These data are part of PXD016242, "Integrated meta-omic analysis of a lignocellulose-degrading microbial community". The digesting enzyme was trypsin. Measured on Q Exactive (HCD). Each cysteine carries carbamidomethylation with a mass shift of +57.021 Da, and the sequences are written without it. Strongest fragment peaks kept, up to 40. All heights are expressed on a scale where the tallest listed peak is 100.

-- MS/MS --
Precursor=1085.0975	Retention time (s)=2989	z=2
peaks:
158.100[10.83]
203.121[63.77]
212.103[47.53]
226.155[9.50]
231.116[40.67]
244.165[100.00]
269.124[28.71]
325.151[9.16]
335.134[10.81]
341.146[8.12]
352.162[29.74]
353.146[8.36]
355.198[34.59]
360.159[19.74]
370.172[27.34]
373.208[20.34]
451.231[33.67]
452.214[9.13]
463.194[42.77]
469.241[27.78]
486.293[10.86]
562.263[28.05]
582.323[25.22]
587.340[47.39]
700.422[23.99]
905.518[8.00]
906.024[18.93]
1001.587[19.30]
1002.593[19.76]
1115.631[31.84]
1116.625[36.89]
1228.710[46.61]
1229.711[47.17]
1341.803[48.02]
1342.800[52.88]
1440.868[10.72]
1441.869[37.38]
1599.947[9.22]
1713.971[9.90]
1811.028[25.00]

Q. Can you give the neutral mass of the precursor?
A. 2168.180 Da, obtained as 2 × (m/z − 1.00728).

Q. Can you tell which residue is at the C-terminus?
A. Lysine, K.

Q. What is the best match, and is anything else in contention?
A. MVEPNGTVILNSTLITLEPK (0.99)

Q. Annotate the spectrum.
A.
m/z 244.165: y2
m/z 203.121: a2
m/z 1342.800: y12 13C
m/z 1341.803: y12
m/z 212.103: PN internal
m/z 587.340: y5
m/z 1229.711: y11 13C
m/z 1228.710: y11
m/z 231.116: b2
m/z 1116.625: y10 13C
m/z 355.198: y3-H2O
m/z 1115.631: y10
m/z 269.124: PNG internal
m/z 469.241: PNGTV internal
m/z 370.172: PNGT internal
m/z 582.323: PNGTVI internal
m/z 700.422: y6
m/z 373.208: y3
m/z 1002.593: y9 13C
m/z 360.159: b3
m/z 1001.587: y9
m/z 486.293: y4
m/z 1440.868: y13
m/z 226.155: y2-H2O
m/z 341.146: EPN internal
m/z 905.518: y17++

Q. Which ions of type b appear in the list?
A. b2 and b3.